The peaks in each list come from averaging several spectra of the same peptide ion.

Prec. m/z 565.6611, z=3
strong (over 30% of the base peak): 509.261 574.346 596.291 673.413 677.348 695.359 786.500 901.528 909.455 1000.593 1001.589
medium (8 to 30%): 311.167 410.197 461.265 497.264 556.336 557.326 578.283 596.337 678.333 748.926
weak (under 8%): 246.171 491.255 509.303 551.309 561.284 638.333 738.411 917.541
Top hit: PTPNVSVVDLVINTVK - firm
Mods: none | Elemental formula: C76H131N19O24 | Theoretical neutral mass: 1693.9614 Da | Bond coverage: 10 of 15 | Residues whose order the peaks leave open: P1-T2, P3-N4, N13-K16
Matched peaks: 901.528 = y8, 574.346 = y5, 673.413 = y6, 677.348 = b7-H2O, 596.291 = b6, 786.500 = y7, 695.359 = b7, 509.261 = b5, 909.455 = b9, 1001.589 = y9 isotope, 1000.593 = y9, 461.265 = y4, 311.167 = int. PNV, 410.197 = b4, 578.283 = b6-H2O, 497.264 = int. PNVSV, 557.326 = y5-NH3, 748.926 = y14++, 556.336 = y5-H2O, 678.333 = b7-NH3, 596.337 = int. PNVSVV, 491.255 = b5-H2O

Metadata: The sample comes from Zea mays. Fragmentation = CID.